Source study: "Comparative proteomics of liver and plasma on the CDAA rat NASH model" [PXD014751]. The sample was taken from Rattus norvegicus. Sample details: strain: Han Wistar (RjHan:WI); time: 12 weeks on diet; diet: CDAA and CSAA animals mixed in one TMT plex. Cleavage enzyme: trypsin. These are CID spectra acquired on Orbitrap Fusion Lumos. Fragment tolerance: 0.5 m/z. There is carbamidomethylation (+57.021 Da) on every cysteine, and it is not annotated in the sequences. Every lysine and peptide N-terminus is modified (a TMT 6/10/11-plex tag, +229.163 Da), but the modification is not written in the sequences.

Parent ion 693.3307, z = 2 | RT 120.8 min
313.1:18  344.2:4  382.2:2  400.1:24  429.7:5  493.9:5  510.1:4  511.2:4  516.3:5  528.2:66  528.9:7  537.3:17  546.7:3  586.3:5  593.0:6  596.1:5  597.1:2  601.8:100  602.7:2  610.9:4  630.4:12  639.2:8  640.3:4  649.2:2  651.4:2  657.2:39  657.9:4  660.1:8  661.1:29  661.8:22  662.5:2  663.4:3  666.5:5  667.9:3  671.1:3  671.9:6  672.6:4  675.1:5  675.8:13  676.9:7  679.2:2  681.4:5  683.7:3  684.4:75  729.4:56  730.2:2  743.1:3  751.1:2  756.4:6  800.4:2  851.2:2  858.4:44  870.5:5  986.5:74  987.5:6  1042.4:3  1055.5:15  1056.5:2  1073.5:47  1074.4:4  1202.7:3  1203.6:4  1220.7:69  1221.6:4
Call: NATNVEQSFM(ox)
Chance of being right: 99%
Elemental formula: C55[13C]4H93N14[15N]O21S
Precursor mass error: -2.0 ppm
Intensity explained: 66%
Termini: one end was not made by the enzyme
Order not fixed by the main ion series: A2-T3
What each peak is:
y2: 313.1
b1: 344.2
y3-H2O: 382.2
y3: 400.1
y4-H2O: 510.1
b3: 516.3
y4: 528.2
b4: 630.4
y5-H2O: 639.2
y5: 657.2
precursor-H2O++: 684.4
b5: 729.4
y6: 756.4
b6: 858.4
y7: 870.5
b7: 986.5
b7 13C: 987.5
y9: 1042.4
b8-H2O: 1055.5
b8: 1073.5
b8 13C: 1074.4
b9-H2O: 1202.7
b9-NH3: 1203.6
b9: 1220.7
b9 13C: 1221.6